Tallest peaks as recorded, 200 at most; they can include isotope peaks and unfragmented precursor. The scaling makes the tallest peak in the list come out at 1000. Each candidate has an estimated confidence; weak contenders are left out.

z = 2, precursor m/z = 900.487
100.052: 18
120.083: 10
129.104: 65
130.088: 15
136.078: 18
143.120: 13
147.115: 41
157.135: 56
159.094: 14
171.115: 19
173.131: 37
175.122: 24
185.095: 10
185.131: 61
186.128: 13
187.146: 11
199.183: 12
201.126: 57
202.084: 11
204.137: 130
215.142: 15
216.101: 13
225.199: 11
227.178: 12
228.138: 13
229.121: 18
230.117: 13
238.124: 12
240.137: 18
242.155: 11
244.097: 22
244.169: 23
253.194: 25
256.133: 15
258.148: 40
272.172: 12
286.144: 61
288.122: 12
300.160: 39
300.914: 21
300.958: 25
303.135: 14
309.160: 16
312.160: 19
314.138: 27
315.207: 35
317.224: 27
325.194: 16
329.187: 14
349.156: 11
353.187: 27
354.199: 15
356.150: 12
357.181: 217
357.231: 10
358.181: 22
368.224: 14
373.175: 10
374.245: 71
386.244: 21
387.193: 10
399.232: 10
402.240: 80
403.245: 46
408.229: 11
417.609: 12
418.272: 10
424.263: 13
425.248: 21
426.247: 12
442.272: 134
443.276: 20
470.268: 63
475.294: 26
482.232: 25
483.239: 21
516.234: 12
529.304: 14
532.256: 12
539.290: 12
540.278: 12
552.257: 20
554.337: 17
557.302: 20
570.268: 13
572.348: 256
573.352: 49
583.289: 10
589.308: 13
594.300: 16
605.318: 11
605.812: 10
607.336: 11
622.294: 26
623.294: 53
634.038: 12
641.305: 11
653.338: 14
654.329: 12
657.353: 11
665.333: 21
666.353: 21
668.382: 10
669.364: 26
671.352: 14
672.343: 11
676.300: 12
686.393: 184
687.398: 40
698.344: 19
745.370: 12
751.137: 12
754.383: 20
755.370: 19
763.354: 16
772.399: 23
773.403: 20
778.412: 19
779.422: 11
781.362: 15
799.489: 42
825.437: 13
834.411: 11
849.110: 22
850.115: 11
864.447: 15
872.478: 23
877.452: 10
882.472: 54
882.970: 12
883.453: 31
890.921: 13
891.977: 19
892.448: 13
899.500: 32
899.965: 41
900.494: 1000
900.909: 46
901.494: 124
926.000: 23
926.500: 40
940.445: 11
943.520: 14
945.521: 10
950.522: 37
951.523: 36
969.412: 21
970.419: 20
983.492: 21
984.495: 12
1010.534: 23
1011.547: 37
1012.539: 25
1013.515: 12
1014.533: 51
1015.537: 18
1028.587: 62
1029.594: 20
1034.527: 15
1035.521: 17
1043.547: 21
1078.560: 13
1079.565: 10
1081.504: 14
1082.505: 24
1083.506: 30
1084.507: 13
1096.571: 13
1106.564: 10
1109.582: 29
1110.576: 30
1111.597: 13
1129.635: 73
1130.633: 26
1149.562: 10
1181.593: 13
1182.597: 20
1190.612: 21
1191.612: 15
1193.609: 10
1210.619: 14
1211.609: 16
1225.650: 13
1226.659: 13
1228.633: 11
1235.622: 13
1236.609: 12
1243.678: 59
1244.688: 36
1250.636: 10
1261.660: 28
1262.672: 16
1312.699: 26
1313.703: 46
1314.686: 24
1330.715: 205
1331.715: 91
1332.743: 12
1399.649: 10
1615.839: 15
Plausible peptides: {"ALDGISNTQTINPTGLGK": "almost certain"}
PTMs: none; Chemical formula: C76H130N22O28; Share of listed intensity explained: 60%; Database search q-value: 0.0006
Peaks accounted for: precursor 2+ 900.494, y6 572.348, b4 357.181, y13 1330.715, y7 686.393, a5 442.272, y2 204.137, y13 13C 1331.715, y11 1129.635, y4 374.245, y1-H2O 129.104, b5 470.268, y10 1028.587, LDG internal 286.144, b2 185.131, y12 1243.678, IS internal 201.126, a2 157.135, y6 13C 573.352, y1 147.115, GIS internal 258.148, y7 13C 687.398, b3 300.160, IS-CO internal 173.131, y12 13C 1244.688, y3 317.224, y11 13C 1130.633, y5 475.294, y13-H2O 1312.699, y7-NH3 669.364, b8 772.399, b4 13C 358.181, b10-H2O 983.492, b8 13C 773.403, a5 13C 443.276, b6 557.302, b8-H2O 754.383, y10 13C 1029.594, b8-NH3 755.370, precursor-NH3 2+ 891.977, GI internal 171.115, GIS-H2O internal 240.137, LD internal 229.121, y6-H2O 554.337, INP internal 325.194, b12-NH3 1211.609, y1-NH3 130.088, TI internal 215.142, y16 1615.839, PTG internal 256.133, a6 529.304, b7 671.352, a4 329.187, SNT internal 303.135, b12-H2O 1210.619, b7-H2O 653.338, IN internal 228.138, y2-H2O 186.128, TQ internal 230.117, GI-CO internal 143.120, b11-H2O 1096.571, NT internal 216.101, PTG-H2O internal 238.124, b10-H2O 13C 984.495, b6-H2O 539.290, y13-NH3 2+ 657.353, TI-CO internal 187.146, SN internal 202.084, b12 1228.633, y7-H2O 668.382, LDGI internal 399.232, DGIS internal 373.175

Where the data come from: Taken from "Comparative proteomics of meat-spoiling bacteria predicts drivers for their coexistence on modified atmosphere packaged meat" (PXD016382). The sample: material: bacterial cells; medium: meat simulation medium; time: exponential growth phase. Digestion of the proteins employed trypsin. Peptides were fragmented with HCD and the spectra were recorded on Q Exactive HF-X.